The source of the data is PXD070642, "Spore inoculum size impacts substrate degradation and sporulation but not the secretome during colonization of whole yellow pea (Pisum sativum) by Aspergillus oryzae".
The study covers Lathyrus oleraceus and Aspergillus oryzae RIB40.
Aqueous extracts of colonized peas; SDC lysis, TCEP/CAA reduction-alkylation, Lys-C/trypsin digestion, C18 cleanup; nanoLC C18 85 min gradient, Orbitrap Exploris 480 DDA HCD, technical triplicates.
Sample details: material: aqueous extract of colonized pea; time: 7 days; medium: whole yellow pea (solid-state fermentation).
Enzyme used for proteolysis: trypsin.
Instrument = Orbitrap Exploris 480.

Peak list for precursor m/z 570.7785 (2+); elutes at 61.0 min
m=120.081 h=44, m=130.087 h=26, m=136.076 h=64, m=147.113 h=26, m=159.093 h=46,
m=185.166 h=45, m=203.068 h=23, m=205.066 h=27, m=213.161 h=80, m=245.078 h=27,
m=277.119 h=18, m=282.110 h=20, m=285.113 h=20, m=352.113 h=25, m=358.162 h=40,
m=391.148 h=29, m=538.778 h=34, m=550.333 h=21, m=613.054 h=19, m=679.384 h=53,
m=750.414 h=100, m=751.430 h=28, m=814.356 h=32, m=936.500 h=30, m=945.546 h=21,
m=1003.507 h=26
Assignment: M(+15.99)GWAEYLVR 99%
PTMs: oxidation on M1
Calculated mass: 1139.5434 Da
Precursor error: -0.8 ppm
Intensity explained: 54%
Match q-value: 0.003
Source protein: DNA, SC011 (AO090011000131, Q2U185)
Order taken from the database: M1-G2, Y6-R9
Explained peaks: 136.076 -> Imm-Y | 159.093 -> Imm-W | 185.166 -> int(LV-CO) | 205.066 -> b2 | 213.161 -> int(LV) | 391.148 -> b3 | 550.333 -> y4 | 679.384 -> y5 | 750.414 -> y6 | 936.500 -> y7